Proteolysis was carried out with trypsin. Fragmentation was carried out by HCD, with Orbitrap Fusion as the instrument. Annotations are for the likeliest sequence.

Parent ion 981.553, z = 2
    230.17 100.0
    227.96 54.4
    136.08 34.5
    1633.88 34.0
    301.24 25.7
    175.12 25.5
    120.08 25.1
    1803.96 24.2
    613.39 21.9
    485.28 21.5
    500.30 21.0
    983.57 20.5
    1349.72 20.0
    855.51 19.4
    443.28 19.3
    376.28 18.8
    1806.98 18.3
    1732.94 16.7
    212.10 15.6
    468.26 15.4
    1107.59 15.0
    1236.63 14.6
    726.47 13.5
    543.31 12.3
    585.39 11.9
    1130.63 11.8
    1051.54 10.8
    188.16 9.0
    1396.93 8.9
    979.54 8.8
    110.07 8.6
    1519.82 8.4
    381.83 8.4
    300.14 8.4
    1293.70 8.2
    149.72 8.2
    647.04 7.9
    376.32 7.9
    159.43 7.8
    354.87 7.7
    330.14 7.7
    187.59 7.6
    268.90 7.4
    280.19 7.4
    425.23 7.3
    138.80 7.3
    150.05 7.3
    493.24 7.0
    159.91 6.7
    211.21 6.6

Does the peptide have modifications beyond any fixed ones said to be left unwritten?
Yes. Reportable: a TMT 6/10/11-plex tag on the N-terminus.

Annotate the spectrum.
175.12 y(1) +R | 485.28 y(4) +PNV | 979.54 y(8) | 1107.59 y(9) +Q | 1236.63 y(10) +E | 1349.72 y(11) +L | 1519.82 y(13) +GI | 1633.88 y(14) +N | 443.28 b(2) +(tmt)-VN | 500.30 b(3) +G | 613.39 b(4) +I | 726.47 b(5) +L | 855.51 b(6) +E | 983.57 b(7) +Q | 1130.63 b(8) +F | 1293.70 b(9) +Y | 468.26 y(4)-NH3 | 301.24 a(1) | 585.39 a(4) | 212.10 internal PN | 120.08 Imm-F | 136.08 Imm-Y | 230.17 intact tag

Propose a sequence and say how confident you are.
* (tmt)-VNGILEQFYLAPNVR (confidence 0.99)

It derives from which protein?
rRNA biogenesis protein RRP5 (Rrp5, Q9VC94), residues 471 to 485.

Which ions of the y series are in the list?
y1, y4, y8, y9, y10, y11, y13 and y14.

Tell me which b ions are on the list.
b2, b3, b4, b5, b6, b7, b8 and b9.

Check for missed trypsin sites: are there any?
Missed cleavages: none.